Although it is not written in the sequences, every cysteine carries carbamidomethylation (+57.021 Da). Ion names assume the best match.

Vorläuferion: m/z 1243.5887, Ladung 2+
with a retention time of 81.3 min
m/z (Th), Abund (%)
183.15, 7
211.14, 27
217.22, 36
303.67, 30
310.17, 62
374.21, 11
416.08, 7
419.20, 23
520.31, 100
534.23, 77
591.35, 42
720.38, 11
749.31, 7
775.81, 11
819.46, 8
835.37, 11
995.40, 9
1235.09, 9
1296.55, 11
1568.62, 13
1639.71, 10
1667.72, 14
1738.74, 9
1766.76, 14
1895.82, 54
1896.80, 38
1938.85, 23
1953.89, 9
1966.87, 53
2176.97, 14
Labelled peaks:
310.17,y2
520.31,y4
591.35,y5
720.38,y6
819.46,y7
419.20,b3
534.23,b4
835.37,b7
995.40,b8
1296.55,b11
749.31,b13++
1568.62,b14
1667.72,b15
1766.76,b16
1895.82,b17
1966.87,b18
2176.97,b20
775.81,b14-H2O++
1639.71,a15
1938.85,a18
1235.09,parent-NH3++
183.15,internal PI-CO
211.14,internal PI
374.21,internal PIY
Hits: {"RFDN(+0.98)GMICATENSAVVEAPIYK": 0.98}
Modifications: deamidation on N4
Error: +0.4 ppm
Backbone bonds with an ion: 12 of 21
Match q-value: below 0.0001
From protein: Aldehyde-alcohol dehydrogenase (adhE, A0AAX1K2M4)
Protein's organism: Streptococcus mutans
Measured neutral mass: 2485.163 Da
Order not shown by the fragments: R1-D3, G5-I7, A9-E11, N12-S13, P19-I20, Y21-K22

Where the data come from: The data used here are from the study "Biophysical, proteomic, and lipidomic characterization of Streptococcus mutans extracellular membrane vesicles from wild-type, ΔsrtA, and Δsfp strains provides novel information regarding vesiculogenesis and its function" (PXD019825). The sample is from Streptococcus mutans serotype C. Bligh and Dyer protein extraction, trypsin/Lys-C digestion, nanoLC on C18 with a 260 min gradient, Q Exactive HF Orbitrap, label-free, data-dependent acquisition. Recorded for this sample: material: cytoplasmic membrane; medium: Terleckyj defined medium; genotype: wild type. enzyme=trypsin. Which instrument? Q Exactive HF.